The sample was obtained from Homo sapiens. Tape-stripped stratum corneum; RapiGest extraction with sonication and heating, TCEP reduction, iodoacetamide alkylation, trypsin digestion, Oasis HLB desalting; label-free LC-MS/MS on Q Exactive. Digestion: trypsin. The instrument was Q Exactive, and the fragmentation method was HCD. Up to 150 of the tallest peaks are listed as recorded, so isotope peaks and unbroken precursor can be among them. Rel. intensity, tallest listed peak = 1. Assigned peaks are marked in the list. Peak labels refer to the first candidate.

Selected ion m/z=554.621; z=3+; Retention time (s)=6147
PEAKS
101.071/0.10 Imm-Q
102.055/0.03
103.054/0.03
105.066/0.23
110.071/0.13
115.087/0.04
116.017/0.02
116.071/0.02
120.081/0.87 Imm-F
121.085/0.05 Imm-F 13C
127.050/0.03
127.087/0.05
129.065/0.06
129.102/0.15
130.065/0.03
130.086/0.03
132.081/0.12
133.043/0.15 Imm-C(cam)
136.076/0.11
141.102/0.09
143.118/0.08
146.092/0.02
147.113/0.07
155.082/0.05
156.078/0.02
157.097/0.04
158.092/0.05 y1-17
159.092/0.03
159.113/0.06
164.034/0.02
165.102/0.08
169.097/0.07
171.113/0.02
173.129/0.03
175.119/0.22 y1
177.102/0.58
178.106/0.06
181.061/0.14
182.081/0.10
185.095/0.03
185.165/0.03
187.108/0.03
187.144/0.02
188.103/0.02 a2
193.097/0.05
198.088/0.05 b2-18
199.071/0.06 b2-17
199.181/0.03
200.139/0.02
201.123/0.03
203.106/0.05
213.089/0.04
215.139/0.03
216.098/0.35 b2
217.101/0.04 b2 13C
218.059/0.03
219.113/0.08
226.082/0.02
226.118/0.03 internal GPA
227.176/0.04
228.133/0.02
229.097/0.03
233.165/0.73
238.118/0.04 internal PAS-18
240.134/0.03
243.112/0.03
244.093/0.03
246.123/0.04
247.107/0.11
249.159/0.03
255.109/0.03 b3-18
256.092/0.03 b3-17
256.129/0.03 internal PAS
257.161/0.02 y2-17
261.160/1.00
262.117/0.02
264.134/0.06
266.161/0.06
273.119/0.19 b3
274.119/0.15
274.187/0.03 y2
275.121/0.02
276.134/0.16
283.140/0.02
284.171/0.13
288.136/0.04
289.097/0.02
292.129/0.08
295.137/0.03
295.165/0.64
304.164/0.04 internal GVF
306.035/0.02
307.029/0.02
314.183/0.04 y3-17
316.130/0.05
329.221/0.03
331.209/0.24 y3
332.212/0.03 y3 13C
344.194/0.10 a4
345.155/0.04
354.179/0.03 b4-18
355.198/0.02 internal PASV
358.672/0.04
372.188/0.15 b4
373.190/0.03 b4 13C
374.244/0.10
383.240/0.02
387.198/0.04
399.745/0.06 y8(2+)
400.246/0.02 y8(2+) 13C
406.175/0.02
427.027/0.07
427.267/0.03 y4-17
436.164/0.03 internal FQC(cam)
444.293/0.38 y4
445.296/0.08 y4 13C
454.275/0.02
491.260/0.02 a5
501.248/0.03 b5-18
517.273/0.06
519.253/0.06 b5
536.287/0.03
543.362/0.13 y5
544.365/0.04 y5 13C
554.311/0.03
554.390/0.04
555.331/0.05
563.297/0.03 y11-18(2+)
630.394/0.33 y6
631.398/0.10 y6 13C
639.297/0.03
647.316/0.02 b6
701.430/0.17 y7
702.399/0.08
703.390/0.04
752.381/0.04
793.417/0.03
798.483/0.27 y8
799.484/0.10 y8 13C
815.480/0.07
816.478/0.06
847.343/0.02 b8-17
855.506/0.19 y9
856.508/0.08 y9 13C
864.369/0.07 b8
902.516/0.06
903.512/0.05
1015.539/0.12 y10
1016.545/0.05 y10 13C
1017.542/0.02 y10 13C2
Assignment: SQGVFQC(cam)GPASVIGVR (99%)
Mods: carbamidomethylation on C7; Chemical formula: C71H116N22O22S; Theoretical neutral mass: 1660.8355 Da; Explained intensity: 41%; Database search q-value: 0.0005; Protein: Protein-glutamine gamma-glutamyltransferase E (TGM3, Q08188); Species: Homo sapiens; Precursor neutral mass: 1660.841 Da; Order not fixed by the main ion series: S1-Q2